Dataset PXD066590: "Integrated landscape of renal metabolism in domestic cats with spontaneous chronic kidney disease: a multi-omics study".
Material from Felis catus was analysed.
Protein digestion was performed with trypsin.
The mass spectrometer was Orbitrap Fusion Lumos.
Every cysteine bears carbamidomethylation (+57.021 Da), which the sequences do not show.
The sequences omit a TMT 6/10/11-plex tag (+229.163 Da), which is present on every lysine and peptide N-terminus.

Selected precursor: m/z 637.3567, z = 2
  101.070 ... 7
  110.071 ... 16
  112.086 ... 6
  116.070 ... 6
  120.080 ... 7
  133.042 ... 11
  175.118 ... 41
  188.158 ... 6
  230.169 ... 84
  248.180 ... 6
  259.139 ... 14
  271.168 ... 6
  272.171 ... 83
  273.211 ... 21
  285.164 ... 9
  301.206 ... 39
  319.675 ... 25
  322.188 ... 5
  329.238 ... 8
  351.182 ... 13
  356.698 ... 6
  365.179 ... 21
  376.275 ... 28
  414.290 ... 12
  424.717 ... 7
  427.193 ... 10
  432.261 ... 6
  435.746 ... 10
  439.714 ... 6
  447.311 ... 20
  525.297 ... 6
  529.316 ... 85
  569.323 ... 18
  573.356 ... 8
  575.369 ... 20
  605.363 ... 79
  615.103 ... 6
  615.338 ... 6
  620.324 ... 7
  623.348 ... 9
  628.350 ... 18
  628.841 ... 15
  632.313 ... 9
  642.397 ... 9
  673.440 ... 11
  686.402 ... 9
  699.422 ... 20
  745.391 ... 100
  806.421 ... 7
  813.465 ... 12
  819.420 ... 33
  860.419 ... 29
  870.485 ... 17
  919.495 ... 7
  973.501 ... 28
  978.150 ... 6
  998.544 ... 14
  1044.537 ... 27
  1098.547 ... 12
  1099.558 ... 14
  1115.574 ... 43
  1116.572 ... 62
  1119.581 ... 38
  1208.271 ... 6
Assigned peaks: y1 +R = 175.12, y6 = 632.31, y7 +L = 745.39, y8 +D = 860.42, y9 +I = 973.50, b1 +A = 301.21, b2 +I = 414.29, b3 +D = 529.32, b4 +L = 642.40, b5 +G = 699.42, b6 +N = 813.47, b7 +G = 870.49, b8 +Q = 998.54, y2-NH3 = 259.14, a1 = 273.21, parent-H2O++ = 628.35, parent-NH3++ = 628.84, imm Q = 101.07, imm R-NH3 = 112.09, intact tag = 230.17
Peptide: AIDLGNGQTR, probability 99%
Modified residues: only the fixed ones | Precursor error: -0.0 ppm | Backbone bonds with an ion: 9 of 9 | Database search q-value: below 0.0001 | Source protein: Fumarylacetoacetase (FAH, A0ABI7ZMZ2) | Residues: 372-381 | Protein's organism: Felis catus | Residues whose order the peaks leave open: none